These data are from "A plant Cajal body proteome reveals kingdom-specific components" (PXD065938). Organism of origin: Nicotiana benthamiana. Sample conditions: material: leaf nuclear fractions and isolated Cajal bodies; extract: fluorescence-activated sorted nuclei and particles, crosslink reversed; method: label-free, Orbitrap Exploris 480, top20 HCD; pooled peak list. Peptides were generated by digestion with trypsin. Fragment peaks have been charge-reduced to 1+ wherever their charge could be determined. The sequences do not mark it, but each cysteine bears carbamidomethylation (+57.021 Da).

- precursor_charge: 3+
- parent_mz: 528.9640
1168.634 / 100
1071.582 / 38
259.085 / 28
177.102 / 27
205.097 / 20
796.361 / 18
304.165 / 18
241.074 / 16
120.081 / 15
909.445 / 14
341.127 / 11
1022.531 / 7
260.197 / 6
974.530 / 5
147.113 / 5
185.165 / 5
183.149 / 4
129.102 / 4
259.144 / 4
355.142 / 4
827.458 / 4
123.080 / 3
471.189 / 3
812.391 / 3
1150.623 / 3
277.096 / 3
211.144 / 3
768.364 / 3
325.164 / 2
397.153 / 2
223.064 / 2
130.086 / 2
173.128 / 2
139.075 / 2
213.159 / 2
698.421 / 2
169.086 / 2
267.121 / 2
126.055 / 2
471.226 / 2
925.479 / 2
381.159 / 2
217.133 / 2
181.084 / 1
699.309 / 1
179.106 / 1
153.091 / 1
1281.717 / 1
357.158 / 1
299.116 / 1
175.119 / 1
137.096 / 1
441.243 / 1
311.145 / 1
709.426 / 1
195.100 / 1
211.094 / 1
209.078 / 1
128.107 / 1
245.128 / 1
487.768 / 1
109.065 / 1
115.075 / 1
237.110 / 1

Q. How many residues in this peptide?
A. A total of 14 residues.

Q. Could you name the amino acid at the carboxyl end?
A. The residue is lysine (K).

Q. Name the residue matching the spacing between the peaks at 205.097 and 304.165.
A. The gap comes to 99.068. The residue that fits is valine (V), residue mass 99.068.

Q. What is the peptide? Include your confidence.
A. GFVLPPFESTHILK (0.99)

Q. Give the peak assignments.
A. imm. F = 120.081, y1-18 = 129.102, y1-17 = 130.086, y1 = 147.113, a2 = 177.102, int LP-28 = 183.149, int VL-28 = 185.165, b2 = 205.097, int LP = 211.144, int VL = 213.159, int PF-28 = 217.133, int PF = 245.128, y2 = 260.197, b3 = 304.165, int PPFE = 471.226, y8^2+ = 487.768, y6 = 698.421, int PFESTH = 699.309, y7 = 827.458, y8 = 974.530, y9 = 1071.582, y10-18 = 1150.623, y10 = 1168.634, y11 = 1281.717

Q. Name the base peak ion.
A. The peak at m/z 1168.634 is the ion y10, which here means the last 10 residues (PPFESTHILK), charge 1+.

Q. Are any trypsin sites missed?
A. None present.